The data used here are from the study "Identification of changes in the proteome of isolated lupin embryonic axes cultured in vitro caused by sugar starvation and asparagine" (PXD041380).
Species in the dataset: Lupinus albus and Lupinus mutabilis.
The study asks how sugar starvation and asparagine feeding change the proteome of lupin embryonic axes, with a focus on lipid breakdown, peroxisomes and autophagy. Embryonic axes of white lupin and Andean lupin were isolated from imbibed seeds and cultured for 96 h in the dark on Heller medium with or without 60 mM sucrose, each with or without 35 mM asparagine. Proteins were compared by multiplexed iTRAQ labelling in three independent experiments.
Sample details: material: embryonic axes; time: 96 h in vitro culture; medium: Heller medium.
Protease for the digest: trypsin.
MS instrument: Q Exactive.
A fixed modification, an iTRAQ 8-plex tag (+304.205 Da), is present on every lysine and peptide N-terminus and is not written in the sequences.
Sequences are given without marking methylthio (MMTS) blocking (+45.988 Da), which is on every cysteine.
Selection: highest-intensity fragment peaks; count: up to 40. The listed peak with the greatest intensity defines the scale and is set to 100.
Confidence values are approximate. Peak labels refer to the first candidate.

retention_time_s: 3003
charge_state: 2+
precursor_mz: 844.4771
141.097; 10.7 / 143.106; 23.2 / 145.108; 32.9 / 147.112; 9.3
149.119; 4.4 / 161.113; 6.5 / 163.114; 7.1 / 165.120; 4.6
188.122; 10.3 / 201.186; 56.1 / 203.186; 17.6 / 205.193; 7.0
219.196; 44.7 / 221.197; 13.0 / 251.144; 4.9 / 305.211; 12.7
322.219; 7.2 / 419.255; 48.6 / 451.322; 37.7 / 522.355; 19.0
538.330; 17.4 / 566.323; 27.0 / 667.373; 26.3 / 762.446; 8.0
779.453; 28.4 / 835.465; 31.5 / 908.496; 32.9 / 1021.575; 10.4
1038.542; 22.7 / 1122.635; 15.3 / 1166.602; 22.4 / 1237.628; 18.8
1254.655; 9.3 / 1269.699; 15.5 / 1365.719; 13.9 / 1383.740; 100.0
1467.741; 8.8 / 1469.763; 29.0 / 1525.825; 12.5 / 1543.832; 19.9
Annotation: 305.211 whole tag, 419.255 b1, 451.322 y1, 522.355 y2, 538.330 a2, 566.323 b2, 667.373 b3, 762.446 b4-H2O, 779.453 y4, 835.465 precursor-H2O++, 908.496 y5, 1021.575 y6, 1038.542 b6, 1122.635 y7, 1166.602 b7, 1237.628 b8, 1269.699 y8
Sequence: NFTLEEQAK
Match probability: 0.99
Alternatives: -
Formula: C61[13C]14H122N18[15N]2O23
Calculated mass: 1686.9402 Da
Error: -0.3 ppm
Share of listed intensity explained: 47%
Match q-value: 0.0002